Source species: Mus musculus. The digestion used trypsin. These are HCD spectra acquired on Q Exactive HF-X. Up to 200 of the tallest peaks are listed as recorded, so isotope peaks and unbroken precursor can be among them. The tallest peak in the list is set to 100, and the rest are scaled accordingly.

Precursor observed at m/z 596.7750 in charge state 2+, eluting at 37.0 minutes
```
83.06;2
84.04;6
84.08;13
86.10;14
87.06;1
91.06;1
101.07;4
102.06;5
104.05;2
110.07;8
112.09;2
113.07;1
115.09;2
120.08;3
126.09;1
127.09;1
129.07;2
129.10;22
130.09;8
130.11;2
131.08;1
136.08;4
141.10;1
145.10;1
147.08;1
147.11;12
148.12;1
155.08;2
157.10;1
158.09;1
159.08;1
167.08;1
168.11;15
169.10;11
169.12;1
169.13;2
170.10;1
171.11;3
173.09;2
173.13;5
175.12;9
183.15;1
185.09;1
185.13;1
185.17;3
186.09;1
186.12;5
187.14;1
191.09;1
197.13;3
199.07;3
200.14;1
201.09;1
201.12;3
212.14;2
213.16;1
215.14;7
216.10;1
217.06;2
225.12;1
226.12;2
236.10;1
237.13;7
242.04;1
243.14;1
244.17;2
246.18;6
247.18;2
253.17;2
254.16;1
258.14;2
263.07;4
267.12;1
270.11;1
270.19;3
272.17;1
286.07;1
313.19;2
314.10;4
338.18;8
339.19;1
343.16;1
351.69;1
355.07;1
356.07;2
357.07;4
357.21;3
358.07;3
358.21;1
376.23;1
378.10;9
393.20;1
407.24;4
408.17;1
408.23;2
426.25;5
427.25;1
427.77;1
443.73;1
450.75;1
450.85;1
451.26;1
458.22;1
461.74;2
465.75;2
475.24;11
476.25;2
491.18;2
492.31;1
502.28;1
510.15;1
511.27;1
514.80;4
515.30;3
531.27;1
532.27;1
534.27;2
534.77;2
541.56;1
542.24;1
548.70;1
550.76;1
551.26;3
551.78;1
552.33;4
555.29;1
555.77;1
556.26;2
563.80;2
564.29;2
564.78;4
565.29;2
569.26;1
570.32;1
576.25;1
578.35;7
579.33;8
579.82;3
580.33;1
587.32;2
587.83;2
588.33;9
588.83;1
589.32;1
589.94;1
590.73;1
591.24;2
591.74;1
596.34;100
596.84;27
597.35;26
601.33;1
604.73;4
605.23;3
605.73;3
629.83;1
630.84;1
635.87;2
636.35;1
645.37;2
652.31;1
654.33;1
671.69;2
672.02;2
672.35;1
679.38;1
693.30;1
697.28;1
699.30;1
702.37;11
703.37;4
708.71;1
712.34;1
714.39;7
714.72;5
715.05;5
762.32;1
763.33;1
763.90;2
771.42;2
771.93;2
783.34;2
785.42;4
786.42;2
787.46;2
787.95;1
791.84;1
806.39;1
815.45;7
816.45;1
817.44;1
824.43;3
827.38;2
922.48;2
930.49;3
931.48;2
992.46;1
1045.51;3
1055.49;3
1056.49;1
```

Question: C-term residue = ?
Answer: Arginine, R.

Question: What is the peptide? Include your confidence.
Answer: M[+15.9949]DDLNLHYR [very high, 99%]

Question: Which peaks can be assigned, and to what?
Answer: 86.10 = L/I immonium | 87.06 = N immonium | 104.05 = M immonium | 110.07 = H immonium | 112.09 = R-NH3 immonium | 136.08 = Y immonium | 158.09 = y1-NH3+ | 175.12 = y1+ | 199.07 = b2-CH4SO+ | 263.07 = b2+ | 314.10 = b3-CH4SO+ | 338.18 = y2+ | 339.19 = y2+ 13C | 343.16 = int DLN | 351.69 = y5++ | 378.10 = b3+ | 408.23 = y6++ | 458.22 = y3-NH3+ | 465.75 = y7++ | 475.24 = y3+ | 476.25 = y3+ 13C | 491.18 = b4+ | 570.32 = y4-H2O+ | 588.33 = y4+ | 702.37 = y5+ | 703.37 = y5+ 13C | 815.45 = y6+ | 816.45 = y6+ 13C | 930.49 = y7+ | 1045.51 = y8+